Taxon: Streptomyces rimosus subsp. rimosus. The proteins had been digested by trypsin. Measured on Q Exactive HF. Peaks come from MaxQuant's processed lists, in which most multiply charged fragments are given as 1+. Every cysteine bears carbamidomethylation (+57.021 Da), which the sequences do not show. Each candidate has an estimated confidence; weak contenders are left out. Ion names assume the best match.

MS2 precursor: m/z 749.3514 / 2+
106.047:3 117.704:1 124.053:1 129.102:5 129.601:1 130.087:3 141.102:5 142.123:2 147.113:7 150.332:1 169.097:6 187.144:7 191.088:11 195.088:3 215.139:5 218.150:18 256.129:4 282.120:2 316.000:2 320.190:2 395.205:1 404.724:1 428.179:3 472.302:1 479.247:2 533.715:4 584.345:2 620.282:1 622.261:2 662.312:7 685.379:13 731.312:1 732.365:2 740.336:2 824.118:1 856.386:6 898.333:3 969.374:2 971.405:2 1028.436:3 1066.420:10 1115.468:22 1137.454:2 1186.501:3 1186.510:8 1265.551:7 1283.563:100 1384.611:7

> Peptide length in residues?
17 residues long.

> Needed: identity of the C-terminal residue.
Residue: lysine (K).

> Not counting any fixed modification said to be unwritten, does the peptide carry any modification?
No, none.

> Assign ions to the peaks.
147.113 -> y(1) +K | 218.150 -> y(2) +A | 662.312 -> y(8) | 856.386 -> y(10) +GH | 1028.436 -> y(12) +GD | 1115.468 -> y(13) +S | 1186.510 -> y(14) +A | 1283.563 -> y(15) +P | 1384.611 -> y(16) +T | 215.139 -> b(2) +LT | 129.102 -> y(1)-H2O | 130.087 -> y(1)-NH3 | 1265.551 -> y(15)-H2O | 187.144 -> a(2) | 141.102 -> internal PA-CO | 169.097 -> internal PA | 195.088 -> internal GH | 256.129 -> internal PAS | 282.120 -> internal HGS | 428.179 -> internal PASGD

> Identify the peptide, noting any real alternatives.
LTPASGDGHGSGGADAK, almost certain

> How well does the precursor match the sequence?
Expected m/z 749.3501; deviation +1.8 ppm.

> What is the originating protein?
YncI copper-binding domain-containing protein (SRIMR7_19120, A0ABY3Z1V5), residues 202 to 218.

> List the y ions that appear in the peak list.
y1, y2, y8, y10, y12, y13, y14, y15 and y16.

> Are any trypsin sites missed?
Missed cleavages: none.